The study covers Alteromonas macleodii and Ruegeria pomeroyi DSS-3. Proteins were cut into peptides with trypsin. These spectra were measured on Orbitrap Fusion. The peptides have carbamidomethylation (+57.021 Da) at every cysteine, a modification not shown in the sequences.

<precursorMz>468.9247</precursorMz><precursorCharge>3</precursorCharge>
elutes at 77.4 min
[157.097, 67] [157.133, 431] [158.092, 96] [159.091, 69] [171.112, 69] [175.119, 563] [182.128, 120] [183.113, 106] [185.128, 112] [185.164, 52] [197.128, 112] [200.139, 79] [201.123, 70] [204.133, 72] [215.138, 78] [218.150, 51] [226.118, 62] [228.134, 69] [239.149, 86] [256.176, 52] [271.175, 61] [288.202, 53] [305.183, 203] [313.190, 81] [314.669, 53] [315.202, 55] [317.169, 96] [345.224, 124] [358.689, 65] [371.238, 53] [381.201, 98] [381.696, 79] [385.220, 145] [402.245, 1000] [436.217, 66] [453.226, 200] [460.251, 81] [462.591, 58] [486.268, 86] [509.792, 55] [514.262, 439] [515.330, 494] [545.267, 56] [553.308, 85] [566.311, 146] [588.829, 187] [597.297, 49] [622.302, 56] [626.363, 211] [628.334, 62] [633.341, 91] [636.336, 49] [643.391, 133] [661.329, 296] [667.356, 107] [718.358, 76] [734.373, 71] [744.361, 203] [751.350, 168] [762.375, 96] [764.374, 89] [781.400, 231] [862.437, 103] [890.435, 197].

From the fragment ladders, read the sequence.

The 3+ precursor ion, m/z 468.9247, has neutral mass 1403.752 Da.

y series | from C-terminus | start H2O + H+ (19.018):
y1 175.119: +156.101 = R
y2 288.202: +113.083 = L/I
y3 345.224: +57.022 = G
y4 402.245: +57.021 = G
y5 515.330: +113.085 = L/I
y6 643.391: +128.061 = Q
What remains between the final y ion and the whole peptide (MH+)? 761.37 = a gap, left open

b-ion ladder, read starting at the N-terminus, from a single proton (1.007):
b2 256.176: +255.169 = a gap, perhaps R + V
b3 385.220: +129.044 = E
b4 514.262: +129.042 = E
b5 661.329: +147.067 = F
b6 762.375: +101.046 = T
b7 890.435: +128.060 = Q

Putting the steps together: <gap 255.169>EEFTQLGGLR. This is not a full sequence. Read L as L or I.

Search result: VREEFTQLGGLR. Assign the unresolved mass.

255.169: VR, 255.170 by calculation
Whole peptide: calculated 1403.752 Da, measured 1403.752.

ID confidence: 99%
Assignments:
158.092	y1-17
171.112	int LG
175.119	y1
228.134	int LGG
239.149	b2-17
256.176	b2
271.175	y2-17
288.202	y2
345.224	y3
381.696	b6^2
385.220	b3
402.245	y4
486.268	a4
514.262	b4
515.330	y5
626.363	y6-17
643.391	y6
661.329	b5
744.361	b6-18
762.375	b6
862.437	a7
890.435	b7